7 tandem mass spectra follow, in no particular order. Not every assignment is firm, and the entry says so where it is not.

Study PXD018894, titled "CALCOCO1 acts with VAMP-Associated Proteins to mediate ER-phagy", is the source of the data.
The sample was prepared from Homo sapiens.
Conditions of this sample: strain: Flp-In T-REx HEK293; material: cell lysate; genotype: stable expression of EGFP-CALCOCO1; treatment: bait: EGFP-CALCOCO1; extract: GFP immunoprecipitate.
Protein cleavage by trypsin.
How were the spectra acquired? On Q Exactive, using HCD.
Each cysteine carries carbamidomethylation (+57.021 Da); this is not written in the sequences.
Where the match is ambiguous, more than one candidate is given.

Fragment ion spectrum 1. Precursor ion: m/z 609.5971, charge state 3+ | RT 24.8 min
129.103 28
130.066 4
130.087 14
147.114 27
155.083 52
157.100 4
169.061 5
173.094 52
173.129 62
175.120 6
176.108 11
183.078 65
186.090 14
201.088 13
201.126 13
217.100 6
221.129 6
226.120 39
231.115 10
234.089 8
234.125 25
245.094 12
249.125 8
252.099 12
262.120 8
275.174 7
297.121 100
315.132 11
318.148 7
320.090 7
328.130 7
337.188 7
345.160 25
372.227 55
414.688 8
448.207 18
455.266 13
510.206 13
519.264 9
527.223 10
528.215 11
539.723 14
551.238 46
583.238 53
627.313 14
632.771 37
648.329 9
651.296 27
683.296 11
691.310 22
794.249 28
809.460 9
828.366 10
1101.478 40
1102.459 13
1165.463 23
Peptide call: EANFTVSSM[Dioxidation]HGDM[Oxidation]PQK
Probability correct: 90%
Not ruled out: -
Monoisotopic mass: 1825.7611 Da; Bonds covered: 12 of 15
Annotated peaks: 129.103 = y1-H2O | 130.087 = y1-NH3 | 147.114 = y1 | 173.094 = a2 | 173.129 = internal TV-CO | 183.078 = b2-H2O | 186.090 = internal AN | 201.088 = b2 | 201.126 = internal TV | 221.129 = internal FT-CO | 226.120 = internal PQ | 231.115 = internal FT-H2O | 234.125 = internal NF-CO | 249.125 = internal FT | 262.120 = internal NF | 275.174 = y2 | 297.121 = b3-H2O | 315.132 = b3 | 320.090 = internal GDM[Oxidation] | 372.227 = y3 | 414.688 = y7++ | 455.266 = y4-CH4SO | 519.264 = y4 | 539.723 = y9++ | 551.238 = y10-CH4SO++ | 583.238 = y10++ | 627.313 = y6-CH4SO | 632.771 = y11++ | 651.296 = y12-CH4SO++ | 683.296 = y12++ | 691.310 = y6 | 828.366 = y7 | 1165.463 = y10

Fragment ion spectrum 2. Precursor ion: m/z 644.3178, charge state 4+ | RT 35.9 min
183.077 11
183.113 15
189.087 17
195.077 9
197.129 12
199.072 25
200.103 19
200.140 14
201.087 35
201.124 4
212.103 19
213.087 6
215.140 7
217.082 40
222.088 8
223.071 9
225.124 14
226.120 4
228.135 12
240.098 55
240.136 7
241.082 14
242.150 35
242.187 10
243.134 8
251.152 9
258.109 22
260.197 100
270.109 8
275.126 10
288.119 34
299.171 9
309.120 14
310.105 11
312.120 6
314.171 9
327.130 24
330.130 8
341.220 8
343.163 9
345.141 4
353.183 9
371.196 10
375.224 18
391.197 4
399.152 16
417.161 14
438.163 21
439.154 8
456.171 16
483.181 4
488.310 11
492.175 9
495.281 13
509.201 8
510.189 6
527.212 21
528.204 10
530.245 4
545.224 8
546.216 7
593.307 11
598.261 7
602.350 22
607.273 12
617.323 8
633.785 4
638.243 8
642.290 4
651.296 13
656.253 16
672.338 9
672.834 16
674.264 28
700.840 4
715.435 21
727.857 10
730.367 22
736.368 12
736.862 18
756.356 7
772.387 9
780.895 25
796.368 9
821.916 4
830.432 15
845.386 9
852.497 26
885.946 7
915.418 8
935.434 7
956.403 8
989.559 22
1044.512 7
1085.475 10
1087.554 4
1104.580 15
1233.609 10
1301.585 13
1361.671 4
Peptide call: EQSEAELQVAQQEN[Deamidated]HHLNLDLK
Probability correct: 98%
Not ruled out: -
Monoisotopic mass: 2573.2358 Da; Bonds covered: 16 of 21
Annotated peaks: 183.077 = internal EA-H2O | 189.087 = internal SE-CO | 199.072 = internal SE-H2O | 200.103 = internal AQ | 200.140 = internal QV-CO | 201.087 = internal EA | 215.140 = internal EL-CO | 217.082 = internal SE | 225.124 = internal EL-H2O | 228.135 = internal QV | 240.098 = b2-H2O | 241.082 = b2-NH3 | 242.150 = internal LQ | 242.187 = y2-H2O | 243.134 = internal EL | 251.152 = internal HL | 258.109 = b2 | 260.197 = y2 | 270.109 = internal SEA-H2O | 275.126 = internal HH | 288.119 = internal SEA | 299.171 = internal QVA | 312.120 = internal EAE-H2O | 314.171 = internal AEL | 327.130 = b3-H2O | 330.130 = internal EAE | 341.220 = internal LQV | 343.163 = internal NLD | 345.141 = b3 | 353.183 = internal ELQ-H2O | 371.196 = internal ELQ | 375.224 = y3 | 417.161 = internal SEAE | 456.171 = b4-H2O | 488.310 = y4 | 495.281 = y8++ | 527.212 = b5-H2O | 545.224 = b5 | 602.350 = y5 | 617.323 = y10++ | 656.253 = b6-H2O | 672.338 = y11-H2O++ | 672.834 = y11-NH3++ | 674.264 = b6 | 715.435 = y6 | 736.368 = y12-H2O++ | 736.862 = y12-NH3++ | 772.387 = y13-NH3++ | 780.895 = y13++ | 821.916 = y14-NH3++ | 830.432 = y14++ | 852.497 = y7 | 885.946 = y15-NH3++ | 915.418 = b8 | 989.559 = y8 | 1087.554 = y9-NH3 | 1104.580 = y9 | 1233.609 = y10 | 1361.671 = y11

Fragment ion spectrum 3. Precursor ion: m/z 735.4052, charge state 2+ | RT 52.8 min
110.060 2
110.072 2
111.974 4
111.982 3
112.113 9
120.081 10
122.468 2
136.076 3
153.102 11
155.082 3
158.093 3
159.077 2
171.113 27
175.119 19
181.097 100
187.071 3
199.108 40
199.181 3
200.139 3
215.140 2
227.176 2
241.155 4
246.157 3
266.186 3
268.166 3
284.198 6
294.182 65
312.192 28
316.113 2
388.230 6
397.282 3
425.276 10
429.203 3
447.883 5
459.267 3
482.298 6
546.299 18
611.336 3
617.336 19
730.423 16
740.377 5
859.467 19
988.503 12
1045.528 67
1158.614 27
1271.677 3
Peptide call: [Delta:H(2)C(2)]-ATLLGEELASAAAAR
Probability correct: 85%
Not ruled out: something else, probability 15%
Monoisotopic mass: 1468.7886 Da; Bonds covered: 12 of 14
Annotated peaks: 158.093 = y1-NH3 | 159.077 = internal AS | 171.113 = a2 | 175.119 = y1 | 181.097 = b2-H2O | 187.071 = internal GE | 199.108 = b2 | 199.181 = internal LL-CO | 215.140 = internal TL | 227.176 = internal LL | 246.157 = y2 | 284.198 = a3 | 294.182 = b3-H2O | 312.192 = b3 | 316.113 = internal GEE | 388.230 = y4 | 397.282 = a4 | 425.276 = b4 | 459.267 = y5 | 482.298 = b5 | 546.299 = y6 | 611.336 = b6 | 617.336 = y7 | 730.423 = y8 | 740.377 = b7 | 859.467 = y9 | 988.503 = y10 | 1045.528 = y11 | 1158.614 = y12

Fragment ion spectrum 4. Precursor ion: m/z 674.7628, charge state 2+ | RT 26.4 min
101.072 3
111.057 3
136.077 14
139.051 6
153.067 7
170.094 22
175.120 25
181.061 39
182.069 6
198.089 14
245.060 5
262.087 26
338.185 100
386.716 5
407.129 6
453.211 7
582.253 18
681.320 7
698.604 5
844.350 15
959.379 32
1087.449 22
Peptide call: NM[Oxidation]QDM[Dioxidation]VEDYR
Probability correct: 90%
Not ruled out: -
Monoisotopic mass: 1347.5071 Da; Bonds covered: 8 of 9
Annotated peaks: 101.072 = Imm-Q | 136.077 = Imm-Y | 175.120 = y1 | 198.089 = b2-CH4SO | 245.060 = b2-NH3 | 262.087 = b2 | 338.185 = y2 | 453.211 = y3 | 582.253 = y4 | 681.320 = y5 | 844.350 = y6 | 959.379 = y7 | 1087.449 = y8

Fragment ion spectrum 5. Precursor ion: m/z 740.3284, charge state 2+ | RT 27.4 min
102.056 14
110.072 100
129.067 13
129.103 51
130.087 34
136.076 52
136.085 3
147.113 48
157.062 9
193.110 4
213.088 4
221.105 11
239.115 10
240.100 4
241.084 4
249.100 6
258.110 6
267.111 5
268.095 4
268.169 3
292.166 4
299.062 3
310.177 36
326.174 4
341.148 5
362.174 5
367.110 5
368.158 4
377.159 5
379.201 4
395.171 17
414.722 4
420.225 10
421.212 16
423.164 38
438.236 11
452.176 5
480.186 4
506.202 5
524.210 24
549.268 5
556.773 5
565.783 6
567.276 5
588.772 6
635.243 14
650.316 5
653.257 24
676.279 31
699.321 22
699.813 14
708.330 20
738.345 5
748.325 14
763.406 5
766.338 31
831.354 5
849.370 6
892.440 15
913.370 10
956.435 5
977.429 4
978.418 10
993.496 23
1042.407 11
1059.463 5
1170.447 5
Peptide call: [Formyl]-QEHTELM[Oxidation]EQYK
Probability correct: 60%
Not ruled out: QEHT[Formyl]ELM[Oxidation]EQYK, probability 30%
Annotated peaks (best match): 102.056 = Imm-E | 110.072 = Imm-H | 129.067 = a1 | 129.103 = y1-H2O | 130.087 = y1-NH3 | 136.076 = Imm-Y | 147.113 = y1 | 157.062 = b1 | 221.105 = internal HT-H2O | 239.115 = internal HT | 249.100 = internal EH-H2O | 258.110 = a2 | 267.111 = internal EH | 268.095 = b2-H2O | 292.166 = y2-H2O | 310.177 = y2 | 368.158 = internal EHT | 395.171 = a3 | 420.225 = y3-H2O | 421.212 = y3-NH3 | 423.164 = b3 | 438.236 = y3 | 506.202 = b4-H2O | 524.210 = b4 | 549.268 = y4-H2O | 567.276 = y4 | 588.772 = y9-H2O++ | 635.243 = b5-H2O | 650.316 = y5-CH4SO | 653.257 = b5 | 708.330 = precursor-CH4SO++ | 738.345 = a6 | 748.325 = b6-H2O | 766.338 = b6 | 849.370 = b7-CH4SO | 892.440 = y7-CH4SO | 913.370 = b7 | 956.435 = y7 | 978.418 = b8-CH4SO | 993.496 = y8-CH4SO | 1042.407 = b8

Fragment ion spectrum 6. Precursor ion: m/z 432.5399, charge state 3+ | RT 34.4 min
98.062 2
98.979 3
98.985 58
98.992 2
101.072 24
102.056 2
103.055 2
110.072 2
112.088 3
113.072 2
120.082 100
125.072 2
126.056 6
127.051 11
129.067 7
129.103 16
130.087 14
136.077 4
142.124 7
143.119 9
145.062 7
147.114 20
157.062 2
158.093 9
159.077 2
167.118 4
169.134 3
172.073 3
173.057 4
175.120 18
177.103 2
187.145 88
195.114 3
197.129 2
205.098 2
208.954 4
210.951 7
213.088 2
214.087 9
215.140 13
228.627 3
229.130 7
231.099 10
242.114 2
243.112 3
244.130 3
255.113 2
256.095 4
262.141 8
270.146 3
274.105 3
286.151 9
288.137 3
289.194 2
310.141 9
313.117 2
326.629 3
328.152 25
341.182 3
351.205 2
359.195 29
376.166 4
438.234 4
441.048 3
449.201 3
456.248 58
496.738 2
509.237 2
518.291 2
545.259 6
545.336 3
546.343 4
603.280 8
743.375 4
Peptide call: TLGDTGFM[Oxidation]PPDK via the M+1 peak
Probability correct: 99%
Not ruled out: -
Monoisotopic mass: 1293.5911 Da; Bonds covered: 7 of 11
Annotated peaks: 120.082 = Imm-F | 129.103 = y1-H2O | 130.087 = y1-NH3 | 145.062 = internal GD-CO | 147.114 = y1 | 159.077 = internal TG | 167.118 = internal PP-CO | 173.057 = internal GD | 177.103 = internal GF-CO | 187.145 = a2 | 195.114 = internal PP | 197.129 = b2-H2O | 205.098 = internal GF | 213.088 = internal PD | 215.140 = b2 | 228.627 = y4++ | 244.130 = y2-H2O | 256.095 = internal GDT-H2O | 262.141 = y2 | 274.105 = internal GDT | 310.141 = internal PPD | 341.182 = y3-H2O | 359.195 = y3 | 438.234 = y4-H2O | 456.248 = y4 | 545.259 = b6 | 603.280 = y5 | 743.375 = y7-CH4SO

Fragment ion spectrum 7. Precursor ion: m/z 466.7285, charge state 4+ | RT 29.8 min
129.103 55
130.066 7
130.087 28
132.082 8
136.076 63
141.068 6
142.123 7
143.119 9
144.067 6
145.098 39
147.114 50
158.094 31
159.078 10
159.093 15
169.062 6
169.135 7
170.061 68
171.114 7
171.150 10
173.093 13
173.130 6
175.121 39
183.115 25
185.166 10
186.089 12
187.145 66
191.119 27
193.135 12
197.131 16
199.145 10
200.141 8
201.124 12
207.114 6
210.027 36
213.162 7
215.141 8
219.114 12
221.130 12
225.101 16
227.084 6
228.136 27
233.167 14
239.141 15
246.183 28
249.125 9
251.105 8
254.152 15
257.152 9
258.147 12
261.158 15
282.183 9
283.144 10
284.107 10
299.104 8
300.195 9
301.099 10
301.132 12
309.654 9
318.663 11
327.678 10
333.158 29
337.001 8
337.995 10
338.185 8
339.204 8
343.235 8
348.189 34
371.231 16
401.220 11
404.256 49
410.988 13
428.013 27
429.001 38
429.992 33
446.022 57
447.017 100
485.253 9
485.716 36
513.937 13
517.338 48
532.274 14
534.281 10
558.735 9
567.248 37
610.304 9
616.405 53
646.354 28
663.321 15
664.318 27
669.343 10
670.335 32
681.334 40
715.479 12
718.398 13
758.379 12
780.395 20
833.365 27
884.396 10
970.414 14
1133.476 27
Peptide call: ATLNAFLYHM[Dioxidation]GQHSNK
Probability correct: 90%
Not ruled out: -
Monoisotopic mass: 1862.8734 Da; Bonds covered: 9 of 15
Annotated peaks: 129.103 = y1-H2O | 130.087 = y1-NH3 | 136.076 = Imm-Y | 145.098 = a2 | 147.114 = y1 | 173.093 = b2 | 261.158 = y2 | 333.158 = internal NAF | 348.189 = y3 | 485.253 = y4 | 485.716 = y8++ | 558.735 = y9-NH3++ | 567.248 = y9++ | 670.335 = y6 | 681.334 = b12-H2O++ | 833.365 = y7 | 970.414 = y8 | 1133.476 = y9